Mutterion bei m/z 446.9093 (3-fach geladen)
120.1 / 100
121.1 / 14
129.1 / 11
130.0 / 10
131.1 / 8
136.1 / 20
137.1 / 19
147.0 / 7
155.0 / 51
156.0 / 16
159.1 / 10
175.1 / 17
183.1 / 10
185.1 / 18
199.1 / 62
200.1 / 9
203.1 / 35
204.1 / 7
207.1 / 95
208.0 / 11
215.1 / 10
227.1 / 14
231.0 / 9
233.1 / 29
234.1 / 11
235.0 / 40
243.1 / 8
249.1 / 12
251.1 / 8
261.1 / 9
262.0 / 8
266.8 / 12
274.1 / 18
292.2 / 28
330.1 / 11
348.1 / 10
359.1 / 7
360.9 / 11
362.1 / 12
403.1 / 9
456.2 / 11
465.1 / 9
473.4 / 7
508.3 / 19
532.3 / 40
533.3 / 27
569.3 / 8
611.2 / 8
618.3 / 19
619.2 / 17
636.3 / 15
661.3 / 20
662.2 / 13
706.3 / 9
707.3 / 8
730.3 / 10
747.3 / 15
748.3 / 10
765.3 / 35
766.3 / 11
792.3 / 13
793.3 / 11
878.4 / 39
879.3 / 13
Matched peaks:
y1 155.0
y2 292.2
y2++ 147.0
y4 508.3
y5 636.3
y6 765.3
y7 878.4
b2 227.1
y2-H2O 274.1
a2 199.1
imm(F) 120.1
y6 13C 766.3
y7 13C 879.3
Interpretation: LLSFLEQSEHK[Label:13C(6)15N(2)]
Estimated probability: 0.99
Alternative assignments: none in contention
Modifications: a heavy SILAC label on K11
Source protein: BRCA1-A complex subunit RAP80 (UIMC1, Q96RL1)
Residues the ladder does not order: S3-F4, S8-E9

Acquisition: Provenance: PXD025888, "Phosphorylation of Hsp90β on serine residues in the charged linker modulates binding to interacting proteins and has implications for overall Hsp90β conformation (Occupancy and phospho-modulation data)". Organism: Homo sapiens. Acquisition instrument: Orbitrap Fusion. Fragment m/z values are accurate only to about 0.5.